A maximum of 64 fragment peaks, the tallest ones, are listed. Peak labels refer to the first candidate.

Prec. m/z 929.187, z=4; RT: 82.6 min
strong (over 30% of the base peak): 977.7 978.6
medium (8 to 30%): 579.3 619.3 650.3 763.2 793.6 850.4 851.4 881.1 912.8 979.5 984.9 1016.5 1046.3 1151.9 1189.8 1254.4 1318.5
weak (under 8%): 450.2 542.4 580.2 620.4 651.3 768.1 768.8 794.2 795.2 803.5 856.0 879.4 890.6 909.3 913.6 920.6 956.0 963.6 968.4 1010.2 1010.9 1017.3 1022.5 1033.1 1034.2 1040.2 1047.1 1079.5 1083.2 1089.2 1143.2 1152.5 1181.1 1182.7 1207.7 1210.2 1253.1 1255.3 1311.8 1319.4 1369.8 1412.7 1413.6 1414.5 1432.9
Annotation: y3 450.2, y4 579.3, y5 650.3, y6 763.2, y7 850.4, y9 1079.5, y11 1207.7, y17 2+ 881.1, y20 2+ 1151.9, b4 619.3, b6 803.5, b14 2+ 977.7, b17 2+ 1083.2, b19 2+ 1189.8, b20 2+ 1254.4, b24 2+ 1432.9, a8 1022.5, b22 2+ or y12-H2O 1318.5, y4 isotope 580.2, b4 isotope 620.4, y5 isotope 651.3, y7 isotope 851.4
What it could be:
- [TMT6plex]-SSSQPSSC[Carbamidomethyl]C[Carbamidomethyl]SDPSK[TMT6plex]PGGNVEGATQSLAEQM[Oxidation]R (99%)
Elemental formula: C142[13C]8H247N43[15N]2O58S3 | Theoretical neutral mass: 3712.7133 Da | Taxon: Homo sapiens | Precursor neutral mass: 3712.719 Da | Residues the ladder does not order: S1-Q4, P5-S6, S7-D11, P12-K14, P15-G17, N18-V19, G21-A22, T23-Q24, Q29-R31

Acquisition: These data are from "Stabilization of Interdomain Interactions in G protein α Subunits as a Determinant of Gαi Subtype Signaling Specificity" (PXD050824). The sample material stems from Homo sapiens. On-bead tryptic digestion of proximity-labeled proteins, TMT 11-plex labeling, high-pH reversed-phase fractionation into eight fractions; nanoLC C18 50 cm, Orbitrap Fusion with multinotch SPS-MS3 quantitation. Digested with trypsin. Spectra were acquired by CID fragmentation; the instrument was Orbitrap Fusion. Fragment masses are of low resolution, good to about 0.5 m/z.